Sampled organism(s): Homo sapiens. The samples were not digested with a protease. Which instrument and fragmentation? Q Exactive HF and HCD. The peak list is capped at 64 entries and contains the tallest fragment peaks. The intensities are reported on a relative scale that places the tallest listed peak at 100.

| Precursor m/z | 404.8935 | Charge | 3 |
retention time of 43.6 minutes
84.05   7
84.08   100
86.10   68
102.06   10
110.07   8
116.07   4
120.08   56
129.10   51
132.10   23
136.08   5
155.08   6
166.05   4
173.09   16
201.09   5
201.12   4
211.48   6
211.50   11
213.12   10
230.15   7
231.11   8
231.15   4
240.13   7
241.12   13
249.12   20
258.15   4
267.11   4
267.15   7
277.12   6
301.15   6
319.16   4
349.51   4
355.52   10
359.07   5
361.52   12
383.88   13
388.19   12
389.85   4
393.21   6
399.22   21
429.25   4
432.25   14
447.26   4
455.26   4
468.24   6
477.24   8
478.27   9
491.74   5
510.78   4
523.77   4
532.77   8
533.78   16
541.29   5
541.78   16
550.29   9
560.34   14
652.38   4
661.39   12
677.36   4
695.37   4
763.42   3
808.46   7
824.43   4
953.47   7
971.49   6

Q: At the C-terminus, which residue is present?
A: Leucine or isoleucine (L/I)

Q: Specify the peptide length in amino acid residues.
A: Its length is 10 residues.

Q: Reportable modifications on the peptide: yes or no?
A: No.

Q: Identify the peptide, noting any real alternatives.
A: KEFFTKKGDL - near certain, 99%

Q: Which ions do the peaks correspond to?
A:
84.05: imm. E-18
84.08: imm. K-17
86.10: imm. L/I
102.06: imm. E
120.08: imm. F
132.10: y1
230.15: a2
231.11: internal FT-18
240.13: b2-18
241.12: b2-17
249.12: internal FT
258.15: b2
277.12: internal EF
301.15: internal KGD
388.19: b3-17
399.22: p-17^3
429.25: internal KKGD
432.25: y4
455.26: b7^2
478.27: y8^2
532.77: b9-17^2
533.78: y9-18^2
541.29: b9^2
560.34: y5
661.39: y6
763.42: b6-18
808.46: y7